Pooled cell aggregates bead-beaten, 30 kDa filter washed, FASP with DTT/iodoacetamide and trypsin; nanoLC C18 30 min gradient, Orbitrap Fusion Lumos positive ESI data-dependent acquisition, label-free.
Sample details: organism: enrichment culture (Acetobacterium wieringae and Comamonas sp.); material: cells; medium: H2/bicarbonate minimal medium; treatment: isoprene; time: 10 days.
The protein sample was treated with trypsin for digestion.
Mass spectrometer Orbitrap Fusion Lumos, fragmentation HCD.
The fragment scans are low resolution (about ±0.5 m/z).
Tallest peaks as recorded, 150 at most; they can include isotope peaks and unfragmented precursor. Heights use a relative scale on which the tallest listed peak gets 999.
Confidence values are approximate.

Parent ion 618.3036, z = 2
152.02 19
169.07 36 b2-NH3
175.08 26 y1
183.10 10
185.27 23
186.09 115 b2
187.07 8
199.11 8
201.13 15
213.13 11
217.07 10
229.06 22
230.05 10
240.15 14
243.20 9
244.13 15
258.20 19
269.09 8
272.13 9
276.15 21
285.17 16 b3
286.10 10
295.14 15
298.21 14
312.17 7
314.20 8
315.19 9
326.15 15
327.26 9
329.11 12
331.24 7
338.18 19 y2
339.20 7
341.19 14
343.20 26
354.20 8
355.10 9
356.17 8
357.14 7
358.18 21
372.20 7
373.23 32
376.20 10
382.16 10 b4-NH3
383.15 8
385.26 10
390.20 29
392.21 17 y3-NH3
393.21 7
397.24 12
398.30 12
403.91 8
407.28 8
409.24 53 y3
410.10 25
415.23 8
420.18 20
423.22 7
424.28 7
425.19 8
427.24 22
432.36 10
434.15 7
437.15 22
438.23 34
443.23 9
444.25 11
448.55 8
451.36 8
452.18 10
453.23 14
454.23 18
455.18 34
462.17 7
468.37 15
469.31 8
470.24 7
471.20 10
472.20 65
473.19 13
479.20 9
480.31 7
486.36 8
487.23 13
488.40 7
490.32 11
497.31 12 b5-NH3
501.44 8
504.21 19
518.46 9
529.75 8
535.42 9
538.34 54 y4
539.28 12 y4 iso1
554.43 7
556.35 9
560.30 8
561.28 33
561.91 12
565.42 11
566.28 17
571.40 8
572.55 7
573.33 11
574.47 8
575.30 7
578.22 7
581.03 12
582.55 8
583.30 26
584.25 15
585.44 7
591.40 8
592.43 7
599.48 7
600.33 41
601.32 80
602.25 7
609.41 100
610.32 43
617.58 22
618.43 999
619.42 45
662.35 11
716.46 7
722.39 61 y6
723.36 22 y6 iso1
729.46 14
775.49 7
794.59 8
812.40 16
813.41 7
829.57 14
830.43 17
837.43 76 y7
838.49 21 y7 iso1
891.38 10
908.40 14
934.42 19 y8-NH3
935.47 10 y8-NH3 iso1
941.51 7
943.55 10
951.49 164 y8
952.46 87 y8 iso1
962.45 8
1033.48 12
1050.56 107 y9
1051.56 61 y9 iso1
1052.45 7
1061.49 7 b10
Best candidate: GQVNDLAEAYR
Match confidence: secure, 99%
PTMs: none
Mass error: -1.3 ppm
Backbone bonds with an ion: 8 of 10
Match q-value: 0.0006
Observed mass: 1234.593 Da